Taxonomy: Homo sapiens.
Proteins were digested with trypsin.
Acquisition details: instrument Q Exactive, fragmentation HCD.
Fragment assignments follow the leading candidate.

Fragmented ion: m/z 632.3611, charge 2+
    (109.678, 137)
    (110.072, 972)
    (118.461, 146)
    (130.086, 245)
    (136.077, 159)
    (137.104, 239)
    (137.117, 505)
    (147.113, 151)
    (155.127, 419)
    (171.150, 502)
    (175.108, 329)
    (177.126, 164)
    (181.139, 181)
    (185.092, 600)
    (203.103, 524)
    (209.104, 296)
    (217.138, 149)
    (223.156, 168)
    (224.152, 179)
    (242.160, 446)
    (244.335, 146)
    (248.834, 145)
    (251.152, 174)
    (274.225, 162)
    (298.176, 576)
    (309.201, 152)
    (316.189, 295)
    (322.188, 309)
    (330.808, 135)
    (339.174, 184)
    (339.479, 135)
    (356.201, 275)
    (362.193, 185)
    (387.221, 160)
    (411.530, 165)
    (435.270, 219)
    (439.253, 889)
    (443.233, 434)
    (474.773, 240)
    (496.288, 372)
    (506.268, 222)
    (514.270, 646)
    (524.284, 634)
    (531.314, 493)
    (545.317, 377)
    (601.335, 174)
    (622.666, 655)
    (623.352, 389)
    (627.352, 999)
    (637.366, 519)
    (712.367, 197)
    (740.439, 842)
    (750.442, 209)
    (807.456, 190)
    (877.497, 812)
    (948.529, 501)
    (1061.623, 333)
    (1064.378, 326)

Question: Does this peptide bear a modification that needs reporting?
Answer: Yes, it has a heavy SILAC label on K12.

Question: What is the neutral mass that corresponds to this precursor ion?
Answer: The neutral mass is 1262.708 Da, from (m/z − 1.00728) × 2.

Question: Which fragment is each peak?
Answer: 155.127 y1+ +K[Label:13C(6)15N(2)]; 242.160 y2+ +S; 356.201 y3+ +N; 443.233 y4+ +S; 514.270 y5+ +A; 627.352 y6+ +I; 740.439 y7+ +I; 877.497 y8+ +H; 439.253 y8++; 948.529 y9+ +A; 474.773 y9++; 1061.623 y10+ +L; 531.314 y10++; 203.103 b2+ +TT; 316.189 b3+ +L; 387.221 b4+ +A; 524.284 b5+ +H; 637.366 b6+ +I; 750.442 b7+ +I; 137.117 y1-H2O+; 224.152 y2-H2O+; 339.174 y3-NH3+; 185.092 b2-H2O+; 298.176 b3-H2O+; 506.268 b5-H2O+; 175.108 a2+; 496.288 a5+; 623.352 parent-H2O++; 209.104 int(AH); 223.156 int(HI-CO); 251.152 int(HI); 322.188 int(LAH); 435.270 int(LAHI); 110.072 H immonium

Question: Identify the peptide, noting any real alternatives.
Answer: TTLAHIIASNSK[Label:13C(6)15N(2)] (99%)